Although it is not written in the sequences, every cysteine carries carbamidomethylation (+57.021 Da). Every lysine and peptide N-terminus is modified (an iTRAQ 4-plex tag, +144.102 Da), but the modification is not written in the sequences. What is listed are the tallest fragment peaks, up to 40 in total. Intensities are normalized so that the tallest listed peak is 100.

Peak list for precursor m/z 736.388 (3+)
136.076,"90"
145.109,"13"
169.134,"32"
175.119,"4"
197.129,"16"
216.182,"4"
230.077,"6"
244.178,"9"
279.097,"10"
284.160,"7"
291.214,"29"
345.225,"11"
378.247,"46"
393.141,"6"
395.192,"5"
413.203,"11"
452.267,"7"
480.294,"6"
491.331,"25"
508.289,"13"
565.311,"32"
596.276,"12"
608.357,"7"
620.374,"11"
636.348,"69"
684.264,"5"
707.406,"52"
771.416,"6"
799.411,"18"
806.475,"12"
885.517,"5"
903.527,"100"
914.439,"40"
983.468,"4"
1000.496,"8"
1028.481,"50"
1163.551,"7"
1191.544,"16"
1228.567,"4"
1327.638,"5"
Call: VTYGAYDNYIPVSELSK
Confidence: almost certain, 99%
PTMs: only the fixed ones
Calculated monoisotopic mass: 2206.1401 Da
Intensity explained: 94%
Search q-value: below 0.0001
Protein: Cylicin-2 (Cylc2, A0A571BEE2)
Location: 9-25
Organism: Mus musculus
Stretches of unproven order: none
Fragment assignments: 136.076 is imm(Y), 145.109 is intact tag, 169.134 is int. PV-CO, 197.129 is int. PV, 216.182 is a1, 230.077 is int. DN, 244.178 is b1, 279.097 is int. YD, 284.160 is int. PVS, 291.214 is y1, 345.225 is b2, 378.247 is y2, 393.141 is int. YDN, 413.203 is int. PVSE, 452.267 is y7++, 480.294 is a3, 491.331 is y3, 508.289 is b3, 565.311 is b4, 608.357 is a5, 620.374 is y4, 636.348 is b5, 707.406 is y5, 771.416 is a6, 799.411 is b6, 806.475 is y6, 885.517 is y7-H2O, 903.527 is y7, 914.439 is b7, 1028.481 is b8, 1163.551 is a9, 1191.544 is b9

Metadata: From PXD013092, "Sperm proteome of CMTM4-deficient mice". Species: Mus musculus. The sample: material: sperm; itraq mix: Cmtm4 knockout and wild type. Proteins were cut into peptides with trypsin. Acquired on Q Exactive.